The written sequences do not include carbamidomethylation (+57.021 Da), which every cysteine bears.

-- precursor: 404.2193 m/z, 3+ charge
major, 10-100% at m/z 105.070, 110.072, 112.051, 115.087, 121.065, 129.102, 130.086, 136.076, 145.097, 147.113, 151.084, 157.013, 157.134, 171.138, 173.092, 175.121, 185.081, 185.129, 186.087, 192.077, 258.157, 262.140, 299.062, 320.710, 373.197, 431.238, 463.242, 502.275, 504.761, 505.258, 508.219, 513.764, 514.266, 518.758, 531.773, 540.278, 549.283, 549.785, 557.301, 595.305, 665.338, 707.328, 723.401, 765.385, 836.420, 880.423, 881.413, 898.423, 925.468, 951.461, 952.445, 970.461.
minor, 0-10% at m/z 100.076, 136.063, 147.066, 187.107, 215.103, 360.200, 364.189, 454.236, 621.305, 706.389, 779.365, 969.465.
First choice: LATTDRYKDK (secure, 99%)
Precursor error: +0.6 ppm; Protein: Single-stranded DNA-binding protein (ssb, A0AAW9D6X2); Location: 33-42
Fragment assignments: 147.113 -> y1 | 262.140 -> y2 | 925.468 -> y7 | 463.242 -> y7++ | 513.764 -> y8++ | 549.283 -> y9++ | 185.129 -> b2 | 129.102 -> y1-H2O | 130.086 -> y1-NH3 | 187.107 -> y3-NH3++ | 454.236 -> y7-H2O++ | 504.761 -> y8-H2O++ | 505.258 -> y8-NH3++ | 540.278 -> y9-H2O++ | 157.134 -> a2 | 136.076 -> Imm-Y | 514.266 -> y8++ iso1 | 549.785 -> y9++ iso1

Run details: Species listed for the study: Homo sapiens and Burkholderia thailandensis. Experimental condition: extract: total lysate (input); fraction: gel band 9. The digest was prepared with trypsin. Instrument for these spectra: Q Exactive.